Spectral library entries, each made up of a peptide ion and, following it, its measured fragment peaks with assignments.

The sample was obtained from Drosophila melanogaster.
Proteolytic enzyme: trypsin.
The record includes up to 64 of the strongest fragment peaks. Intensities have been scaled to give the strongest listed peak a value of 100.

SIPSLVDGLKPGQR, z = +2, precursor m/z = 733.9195
110.071(2.8);
120.081(2.7);
129.102(4.7);
136.075(3.6);
147.113(2.5);
157.097(2.4) (int(PS-CO));
158.055(2.8);
167.081(4.6) (int(PS-H2O));
173.128(25.4) (a2);
175.119(6.2) (y1);
181.526(1.7);
183.149(1.3) (int(IP-CO));
185.092(11.5) (int(PS));
185.165(1.5);
201.123(5.7) (b2);
211.145(1.9) (int(IP));
215.139(1.2);
219.149(1.2);
244.165(1.7);
258.148(1.7);
268.166(1.4);
270.182(1.4) (a3);
280.167(10.6) (b3-H2O);
285.135(1.3);
298.177(16.8) (b3);
349.186(1.2);
367.197(2.3) (b4-H2O);
369.251(6.0);
378.232(2.8) (y7^2+);
385.207(2.1) (b4);
397.246(6.6) (int(PSLV));
435.747(2.9) (y8^2+);
440.226(2.3) (y4-NH3);
457.254(31.4) (y4);
472.327(6.3);
485.280(5.0) (y9^2+);
502.268(1.2);
512.275(12.3) (int(PSLVD));
541.823(10.6) (y10^2+);
544.770(1.5);
576.328(1.9) (y11-H2O^2+);
581.325(1.5);
585.345(19.5) (y5);
590.332(2.4);
624.861(7.8) (y12-H2O^2+);
633.867(100.0) (y12^2+);
654.386(2.6);
682.380(3.8);
698.437(2.5) (y6);
706.359(1.4);
755.458(33.3) (y7);
810.475(3.6);
853.461(1.9) (y8-NH3);
856.444(1.5);
870.486(33.3) (y8);
888.648(1.2);
969.557(21.9) (y9);
993.501(1.3);
1082.636(6.1) (y10);
1092.595(2.3);
1152.630(2.1) (y11-NH3);
1169.674(9.5) (y11);
1249.710(1.3) (y12-NH3);
1266.730(25.3) (y12)
Probability correct: 99%